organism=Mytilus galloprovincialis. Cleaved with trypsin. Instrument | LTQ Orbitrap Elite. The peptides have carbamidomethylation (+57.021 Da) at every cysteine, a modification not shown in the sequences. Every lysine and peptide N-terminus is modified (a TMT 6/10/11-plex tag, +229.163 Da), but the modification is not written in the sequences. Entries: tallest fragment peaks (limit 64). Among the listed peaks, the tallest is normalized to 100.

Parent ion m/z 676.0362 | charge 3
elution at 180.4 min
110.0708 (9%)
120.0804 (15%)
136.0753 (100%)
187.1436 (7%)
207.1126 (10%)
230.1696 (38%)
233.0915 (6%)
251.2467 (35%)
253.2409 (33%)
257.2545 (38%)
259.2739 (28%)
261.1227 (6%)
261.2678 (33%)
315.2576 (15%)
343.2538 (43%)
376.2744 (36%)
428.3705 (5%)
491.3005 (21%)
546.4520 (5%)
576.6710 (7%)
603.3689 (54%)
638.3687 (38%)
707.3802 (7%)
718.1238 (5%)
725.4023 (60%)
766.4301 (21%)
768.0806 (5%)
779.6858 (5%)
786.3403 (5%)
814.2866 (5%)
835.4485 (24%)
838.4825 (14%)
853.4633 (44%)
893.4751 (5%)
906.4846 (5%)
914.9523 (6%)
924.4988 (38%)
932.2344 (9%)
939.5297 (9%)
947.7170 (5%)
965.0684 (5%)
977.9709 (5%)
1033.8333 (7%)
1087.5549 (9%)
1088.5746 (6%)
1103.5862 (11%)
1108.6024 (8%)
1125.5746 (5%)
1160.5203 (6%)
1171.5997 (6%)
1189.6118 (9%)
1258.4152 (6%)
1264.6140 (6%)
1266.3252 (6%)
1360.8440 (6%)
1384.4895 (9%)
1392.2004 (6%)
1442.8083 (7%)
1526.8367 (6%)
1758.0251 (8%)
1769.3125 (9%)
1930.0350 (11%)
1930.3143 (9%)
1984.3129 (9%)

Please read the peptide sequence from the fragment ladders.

The neutral mass calculated from the precursor m/z 676.0362 and charge 3+ is 2025.087 Da.

y ladder, starting at 19.018 for water plus a proton, read from the C-terminus:
y1 376.2744: +357.2566 = K(+229.16)
y2 491.3005: +115.0261 = D
y3 638.3687: +147.0682 = F
y4 725.4023: +87.0336 = S
y5 838.4825: +113.0802 = L/I
y6 939.5297: +101.0472 = T
From the last y ion to the whole peptide (MH+): 1086.56 = a stretch of undetermined residues

b ions read from the N-terminal end; the starting point is a proton (1.007):
b1 343.2538: +342.2465 = L/I with the terminal +229.16
b3 603.3689: +260.1151 = a gap that may be L/I + M(+15.99), or P + Y (this step gives no order)
b4 766.4301: +163.0612 = Y
b5 853.4633: +87.0332 = S
b6 924.4988: +71.0355 = A
b7 1087.5549: +163.0561 = Y

These singly charged ions give only part of the sequence: L<260.1151>YSAYTLSFDK. I and L are not distinguished.

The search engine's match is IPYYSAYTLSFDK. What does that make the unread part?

260.1151: PY, 260.116 by calculation
The peptide's calculated mass is 2025.086 Da.

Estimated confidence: secure, 99%
Peaks accounted for:
* 376.27 = y1
* 491.30 = y2
* 638.37 = y3
* 725.40 = y4
* 838.48 = y5
* 939.53 = y6
* 343.25 = b1
* 603.37 = b3
* 766.43 = b4
* 853.46 = b5
* 924.50 = b6
* 1087.55 = b7
* 835.45 = b5-18
* 906.48 = b6-18
* 315.26 = a1
* 261.12 = int(PY)
* 120.08 = Imm-F
* 136.08 = Imm-Y
* 230.17 = tag ion